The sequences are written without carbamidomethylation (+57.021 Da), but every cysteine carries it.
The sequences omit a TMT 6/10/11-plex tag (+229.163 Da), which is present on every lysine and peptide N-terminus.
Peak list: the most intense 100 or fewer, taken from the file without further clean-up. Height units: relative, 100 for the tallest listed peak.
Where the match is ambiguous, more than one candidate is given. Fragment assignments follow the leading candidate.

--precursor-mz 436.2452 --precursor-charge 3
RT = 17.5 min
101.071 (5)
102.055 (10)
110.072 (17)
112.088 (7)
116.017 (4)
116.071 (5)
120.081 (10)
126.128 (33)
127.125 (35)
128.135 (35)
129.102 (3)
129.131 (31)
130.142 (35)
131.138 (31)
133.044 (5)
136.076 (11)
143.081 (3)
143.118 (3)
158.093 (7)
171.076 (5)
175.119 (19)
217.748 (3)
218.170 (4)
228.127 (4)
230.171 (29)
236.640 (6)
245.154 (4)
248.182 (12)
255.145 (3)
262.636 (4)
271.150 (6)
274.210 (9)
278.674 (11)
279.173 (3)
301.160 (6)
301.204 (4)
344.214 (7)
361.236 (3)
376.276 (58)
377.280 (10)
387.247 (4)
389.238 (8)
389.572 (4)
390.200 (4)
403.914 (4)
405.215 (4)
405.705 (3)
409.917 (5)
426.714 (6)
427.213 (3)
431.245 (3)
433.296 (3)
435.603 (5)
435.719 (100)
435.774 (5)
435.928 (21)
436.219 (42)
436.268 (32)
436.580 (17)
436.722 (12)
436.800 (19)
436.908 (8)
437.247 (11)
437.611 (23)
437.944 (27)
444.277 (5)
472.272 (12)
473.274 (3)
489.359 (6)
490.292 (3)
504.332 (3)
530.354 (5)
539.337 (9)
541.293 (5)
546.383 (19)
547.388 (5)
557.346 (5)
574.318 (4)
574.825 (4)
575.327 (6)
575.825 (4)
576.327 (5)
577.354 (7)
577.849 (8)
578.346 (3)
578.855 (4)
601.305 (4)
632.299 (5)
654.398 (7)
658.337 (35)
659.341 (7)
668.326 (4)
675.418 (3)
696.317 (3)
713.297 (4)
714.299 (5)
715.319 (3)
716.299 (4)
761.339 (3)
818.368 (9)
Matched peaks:
101.071	imm(Q)
102.055	imm(E)
126.128	reporter
127.125	reporter
128.135	reporter
129.131	reporter
130.142	reporter
131.138	reporter
133.044	imm(C(cam))
230.171	intact tag
344.214	b1
376.276	y1
377.280	y1 isotope
444.277	a2
472.272	b2
473.274	b2 isotope
489.359	y2
546.383	y3
547.388	y3 isotope
632.299	b3
675.418	y4
761.339	b4
818.368	b5
Call: NQCEGIK
Conf.: high, 99%
Modified residues: only the fixed ones
Theoretical neutral mass: 1305.7117 Da
Share of listed intensity explained: 36%
Cleavages seen: 6 of 6
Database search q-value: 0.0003
Residues whose order the peaks leave open: none

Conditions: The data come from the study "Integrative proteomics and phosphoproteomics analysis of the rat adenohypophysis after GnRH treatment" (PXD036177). Material from Rattus norvegicus was analysed. Conditions of this sample: material: adenohypophysis; multiplexed conditions: negative control and GnRH (gonadorelin) treated. Digestion protease: trypsin. MS instrument: Q Exactive HF | fragmentation: HCD.